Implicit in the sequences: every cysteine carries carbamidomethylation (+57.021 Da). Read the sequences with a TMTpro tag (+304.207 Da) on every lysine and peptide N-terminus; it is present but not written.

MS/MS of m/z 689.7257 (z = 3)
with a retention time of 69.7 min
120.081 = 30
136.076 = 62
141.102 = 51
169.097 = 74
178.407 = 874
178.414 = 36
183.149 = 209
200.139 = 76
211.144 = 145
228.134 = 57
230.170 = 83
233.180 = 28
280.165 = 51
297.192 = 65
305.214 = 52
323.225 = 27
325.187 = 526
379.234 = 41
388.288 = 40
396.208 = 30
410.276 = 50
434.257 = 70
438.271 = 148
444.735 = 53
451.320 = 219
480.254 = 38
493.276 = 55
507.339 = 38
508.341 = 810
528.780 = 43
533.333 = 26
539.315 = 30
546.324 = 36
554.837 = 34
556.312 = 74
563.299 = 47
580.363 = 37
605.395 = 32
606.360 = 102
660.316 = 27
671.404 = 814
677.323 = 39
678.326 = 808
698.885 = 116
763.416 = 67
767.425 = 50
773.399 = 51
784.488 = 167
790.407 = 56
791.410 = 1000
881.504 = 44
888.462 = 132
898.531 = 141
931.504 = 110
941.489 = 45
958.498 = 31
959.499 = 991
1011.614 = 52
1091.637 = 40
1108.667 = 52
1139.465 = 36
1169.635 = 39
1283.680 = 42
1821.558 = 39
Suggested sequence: EEDIPAPLNLYGK
How sure: secure, 99%
Calculated monoisotopic mass: 2066.1545 Da | Precursor mass error: +0.4 ppm | Matched intensity: 78% | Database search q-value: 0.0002 | Protein's organism: Homo sapiens | Observed mass: 2066.155 Da | Stretches of unproven order: none
Fragment assignments: 136.076 (imm(Y)), 141.102 (internal-PA-CO), 169.097 (internal-PA), 183.149 (internal-IP-CO), 200.139 (internal-LN-CO), 211.144 (internal-IP), 228.134 (internal-LN), 305.214 (intact tag), 325.187 (internal-PLN), 379.234 (internal-IPAP), 434.257 (b1), 438.271 (internal-PLNL), 451.320 (y1), 493.276 (internal-PAPLN), 508.341 (y2), 546.324 (y7-NH3++), 554.837 (y7++), 563.299 (b2), 606.360 (internal-PAPLNL), 660.316 (b3-H2O), 671.404 (y3), 678.326 (b3), 763.416 (a4), 773.399 (b4-H2O), 784.488 (y4), 791.410 (b4), 881.504 (y5-NH3), 888.462 (b5), 898.531 (y5), 931.504 (a6), 941.489 (b6-H2O), 959.499 (b6), 1011.614 (y6), 1091.637 (y7-NH3), 1108.667 (y7), 1169.635 (b8), 1283.680 (b9)

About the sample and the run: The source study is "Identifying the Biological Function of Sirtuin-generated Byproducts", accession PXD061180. The sample was obtained from Homo sapiens. Sample conditions: strain: HCT116; material: cell lysate; extract: soluble fraction after 48-58 °C heat gradient; multiplexed treatments: water control, O-acetyl-ADP-ribose, ADP-ribose, nicotinamide, NAD, AMP (1 mM each). Digest: trypsin. Tandem mass spectra were obtained on Orbitrap Fusion Lumos by means of HCD fragmentation.